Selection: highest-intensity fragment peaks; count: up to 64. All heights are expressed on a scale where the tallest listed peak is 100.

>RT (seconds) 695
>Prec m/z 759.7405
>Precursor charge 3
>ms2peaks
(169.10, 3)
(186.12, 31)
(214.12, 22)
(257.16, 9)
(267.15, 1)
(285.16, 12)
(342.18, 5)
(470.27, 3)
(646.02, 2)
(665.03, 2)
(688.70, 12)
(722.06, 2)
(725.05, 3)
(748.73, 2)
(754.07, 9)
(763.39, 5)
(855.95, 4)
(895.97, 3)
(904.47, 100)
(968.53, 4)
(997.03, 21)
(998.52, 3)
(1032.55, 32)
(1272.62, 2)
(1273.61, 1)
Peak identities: y17 2+ = 904.47; y20 2+ = 1032.55; a2 = 186.12; b2 = 214.12; y19 2+ = 997.03; b3 = 285.16; y20 3+ = 688.70; a3 = 257.16; precursor-NH3 3+ = 754.07; y14 2+ = 763.39; b4 = 342.18; y18 2+ = 968.53; y16 2+ = 855.95; y17-NH3 2+ = 895.97; b5 = 470.27; y19 3+ = 665.03; y12 = 1272.62; b3-H2O = 267.15
Candidates:
1. NVAGKPGKPRPSTAQTARPSQE (confidence 90%)
Elemental formula: C95H161N33O32
Theoretical neutral mass: 2276.1985 Da
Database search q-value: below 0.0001
Precursor neutral mass: 2276.200 Da

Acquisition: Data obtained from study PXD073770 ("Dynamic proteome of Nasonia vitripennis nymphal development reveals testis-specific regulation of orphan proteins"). In terms of species, the sample is from Nasonia vitripennis. Proteomic profiling of heads, legs and testes of Nasonia vitripennis males across four successive pupal stages (white, red-eyed white, bicolor, black nymph), with a focus on testis differentiation. Each tissue and stage was sampled as three independent pools of 64 wasps. Digested with trypsin. Spectrometer: Q Exactive HF.